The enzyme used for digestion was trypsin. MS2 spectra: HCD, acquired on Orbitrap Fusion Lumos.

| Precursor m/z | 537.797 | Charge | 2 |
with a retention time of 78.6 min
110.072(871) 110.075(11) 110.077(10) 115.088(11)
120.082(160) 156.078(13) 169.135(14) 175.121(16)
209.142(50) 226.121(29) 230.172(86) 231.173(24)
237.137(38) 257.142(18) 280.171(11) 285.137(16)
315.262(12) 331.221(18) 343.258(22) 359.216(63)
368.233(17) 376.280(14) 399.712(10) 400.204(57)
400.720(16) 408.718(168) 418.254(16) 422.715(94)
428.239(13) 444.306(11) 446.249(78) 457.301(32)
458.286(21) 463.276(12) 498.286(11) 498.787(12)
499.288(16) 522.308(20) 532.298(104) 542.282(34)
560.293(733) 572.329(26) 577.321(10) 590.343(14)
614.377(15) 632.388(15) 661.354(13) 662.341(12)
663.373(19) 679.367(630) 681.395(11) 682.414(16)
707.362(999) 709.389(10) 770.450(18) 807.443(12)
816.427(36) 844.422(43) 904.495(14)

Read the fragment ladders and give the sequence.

The precursor at m/z 537.797 with charge 2+ has a neutral mass of 1073.579 Da.

Reading the b ions from the N-terminus, with a proton (1.007) as the start:
b1 359.216: +358.209 = E with the terminal +229.16
b2 446.249: +87.033 = S
b3 560.293: +114.044 = N
b4 707.362: +147.069 = F
b5 844.422: +137.060 = H
What remains between the final b ion and the whole peptide (MH+, less water)? 212.15 = a gap that may be L/I + V (this step gives no order)

Partial sequence: [TMT6plex]-ESNFH(212.15 Da).

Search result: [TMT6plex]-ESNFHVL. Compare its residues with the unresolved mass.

VL accounts for the 212.15 gap (calc. 212.152).
Whole peptide: calculated 1073.571 Da, measured 1073.579.

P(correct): 85%
Ions assigned:
y2: 231.17
y3: 368.23
b1: 359.22
b2: 446.25
b3: 560.29
b4: 707.36
b5: 844.42
b5^2: 422.72
b2-H2O: 428.24
b3-H2O: 542.28
a1: 331.22
a2: 418.25
a3: 532.30
a4: 679.37
a5: 816.43
internal-HV-CO: 209.14
internal-HV: 237.14
internal-FH-CO: 257.14
internal-FH: 285.14
H immonium: 110.07
F immonium: 120.08
tag ion: 230.17